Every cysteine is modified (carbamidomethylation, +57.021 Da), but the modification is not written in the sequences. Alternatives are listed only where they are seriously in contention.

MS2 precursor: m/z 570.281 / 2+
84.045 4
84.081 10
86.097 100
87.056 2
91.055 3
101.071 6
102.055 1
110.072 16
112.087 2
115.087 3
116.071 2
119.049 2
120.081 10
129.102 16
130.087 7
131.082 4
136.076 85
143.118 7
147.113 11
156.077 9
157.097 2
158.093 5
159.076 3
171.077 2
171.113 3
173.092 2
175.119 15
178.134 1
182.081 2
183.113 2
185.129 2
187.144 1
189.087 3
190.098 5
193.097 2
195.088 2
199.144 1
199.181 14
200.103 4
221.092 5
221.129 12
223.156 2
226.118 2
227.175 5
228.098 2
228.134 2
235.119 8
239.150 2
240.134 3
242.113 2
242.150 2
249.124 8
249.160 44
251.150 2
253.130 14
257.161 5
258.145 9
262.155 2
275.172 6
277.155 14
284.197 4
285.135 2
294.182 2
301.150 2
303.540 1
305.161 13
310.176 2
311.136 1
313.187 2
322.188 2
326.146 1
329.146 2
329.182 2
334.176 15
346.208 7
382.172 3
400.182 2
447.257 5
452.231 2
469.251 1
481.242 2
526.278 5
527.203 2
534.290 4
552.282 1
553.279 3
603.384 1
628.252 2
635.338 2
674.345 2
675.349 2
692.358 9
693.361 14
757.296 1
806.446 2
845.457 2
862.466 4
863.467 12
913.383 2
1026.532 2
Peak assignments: 156.077 is y1, 253.130 is y2, 527.203 is y5, 628.252 is y6, 757.296 is y7, 913.383 is y9, 227.175 is b2, 284.197 is b3, 235.119 is y2-H2O, 199.181 is a2, 84.045 is imm. E-H2O, 86.097 is imm. L/I, 102.055 is imm. E, 110.072 is imm. H
ID: IIGVETGGCPH (likely, 75%); alternatively none of these (long shot, 25%)
Observed mass: 1138.547 Da

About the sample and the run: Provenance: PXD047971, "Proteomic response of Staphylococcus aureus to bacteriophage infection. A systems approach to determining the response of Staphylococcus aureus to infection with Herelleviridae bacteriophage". The biological source of the sample is Staphylococcus aureus. Conditions of this sample: strain: SA191REV (sequence type 239); material: cells; medium: LB. Enzyme used for proteolysis: trypsin. Spectra from Q Exactive HF.